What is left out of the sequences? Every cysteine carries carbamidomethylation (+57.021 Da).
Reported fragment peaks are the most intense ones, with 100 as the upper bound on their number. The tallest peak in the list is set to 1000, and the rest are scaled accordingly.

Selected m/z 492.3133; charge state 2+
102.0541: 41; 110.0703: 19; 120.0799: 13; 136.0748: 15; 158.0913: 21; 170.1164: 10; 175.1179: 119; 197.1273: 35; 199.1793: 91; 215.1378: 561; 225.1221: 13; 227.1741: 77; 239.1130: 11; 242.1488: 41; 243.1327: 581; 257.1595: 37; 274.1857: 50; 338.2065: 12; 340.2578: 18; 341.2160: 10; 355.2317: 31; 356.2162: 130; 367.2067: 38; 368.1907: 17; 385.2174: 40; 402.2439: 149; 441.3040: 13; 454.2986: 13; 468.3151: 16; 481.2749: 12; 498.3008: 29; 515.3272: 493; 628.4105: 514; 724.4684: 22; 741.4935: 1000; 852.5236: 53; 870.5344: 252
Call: LELLLQVR [0.99]
PTMs: none | Elemental formula: C45H82N12O12 | Matched intensity: 96% | Cleavages seen: 7 of 7 | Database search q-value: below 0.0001 | Precursor neutral mass: 982.612 Da
Matched peaks:
- imm. E, 102.05
- y1-NH3, 158.09
- y1, 175.12
- int(LL-CO), 199.18
- a2, 215.14
- b2-H2O, 225.12
- int(LL), 227.17
- int(LQ), 242.15
- b2, 243.13
- y2-NH3, 257.16
- y2, 274.19
- b3-H2O, 338.21
- int(LLL), 340.26
- int(LQV), 341.22
- int(LLQ), 355.23
- b3, 356.22
- y3-NH3, 385.22
- y3, 402.24
- int(LLQV), 454.30
- int(LLLQ), 468.32
- y4-NH3, 498.30
- y4, 515.33
- y5, 628.41
- y6-NH3, 724.47
- y6, 741.49
- y7-H2O, 852.52
- y7, 870.53

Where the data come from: organism=Flavobacterium johnsoniae UW101. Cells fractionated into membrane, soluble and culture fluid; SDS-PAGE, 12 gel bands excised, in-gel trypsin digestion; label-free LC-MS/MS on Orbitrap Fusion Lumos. Sample details: strain: UW101; material: soluble fraction; extract: SDS-PAGE gel bands, trypsin digest. Digestion was done with trypsin. Mass spectrometer used: Orbitrap Fusion Lumos.